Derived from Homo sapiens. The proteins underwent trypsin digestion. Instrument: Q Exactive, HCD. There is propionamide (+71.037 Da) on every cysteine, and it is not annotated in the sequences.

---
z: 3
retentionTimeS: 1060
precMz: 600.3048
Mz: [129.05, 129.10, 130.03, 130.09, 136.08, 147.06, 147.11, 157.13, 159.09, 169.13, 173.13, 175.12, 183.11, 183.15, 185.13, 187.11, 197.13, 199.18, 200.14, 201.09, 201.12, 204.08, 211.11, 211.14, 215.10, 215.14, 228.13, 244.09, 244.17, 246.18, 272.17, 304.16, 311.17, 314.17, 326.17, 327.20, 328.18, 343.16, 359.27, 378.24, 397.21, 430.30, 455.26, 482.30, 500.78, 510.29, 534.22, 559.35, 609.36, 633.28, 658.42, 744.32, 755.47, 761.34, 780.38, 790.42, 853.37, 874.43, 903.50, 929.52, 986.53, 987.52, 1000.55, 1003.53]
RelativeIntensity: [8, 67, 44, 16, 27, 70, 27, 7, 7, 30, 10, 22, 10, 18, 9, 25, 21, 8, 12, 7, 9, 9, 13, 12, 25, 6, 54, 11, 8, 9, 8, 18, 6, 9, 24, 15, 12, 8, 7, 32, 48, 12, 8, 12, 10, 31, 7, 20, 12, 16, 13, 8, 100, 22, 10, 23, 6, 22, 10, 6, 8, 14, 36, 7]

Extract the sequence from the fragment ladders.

The neutral mass calculated from the precursor m/z 600.3048 and charge 3+ is 1797.893 Da.

The y ladder begins at 19.018 (water plus a proton) and is read from the C-terminus:
y1 147.11: +128.09 = K
y2 246.18: +99.07 = V
y3 359.27: +113.09 = L/I
y4 430.30: +71.03 = A
y5 559.35: +129.05 = E
y6 658.42: +99.07 = V
y7 755.47: +97.05 = P
y8 929.52: +174.05 = C(+71.04)
y9 986.53: +57.01 = G
End of the y ladder to MH+: 812.37 = residues not identified by this step

In the b series, reading runs from the N-terminus and begins at a proton (1.007):
b2 228.13: +227.12 = a gap (could be A + R, or L/I + N, or Q + V, in either order)
b3 327.20: +99.07 = V
b4 455.26: +128.06 = Q

Between the cleavages of b 455.26 and y 986.53, by the precursor mass: 358.12 = residues not identified by this step

Result: <gap 227.12>VQ<gap 358.12>GCPVEALVK, incomplete where a mass is shown. Leu and Ile weigh the same, so both are written L.

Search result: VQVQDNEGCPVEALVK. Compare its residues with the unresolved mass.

VQ weighs 227.127, for the gap of 227.12.
DNE weighs 358.112, for the gap of 358.12.
The peptide's calculated mass is 1797.893 Da.

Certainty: secure, 99%
Fragment ions: y1-H2O at 129.10, y1-NH3 at 130.09, y1 at 147.11, a2 at 200.14, b2-NH3 at 211.11, b2 at 228.13, y2 at 246.18, int EAL at 314.17, int PVE at 326.17, b3 at 327.20, int VQD at 343.16, y3 at 359.27, y7²⁺ at 378.24, int PVEA at 397.21, y4 at 430.30, b4 at 455.26, int PVEAL at 510.29, y5 at 559.35, int PVEALV at 609.36, y6 at 658.42, y7 at 755.47, b8-NH3 at 853.37, y8 at 929.52, y9 at 986.53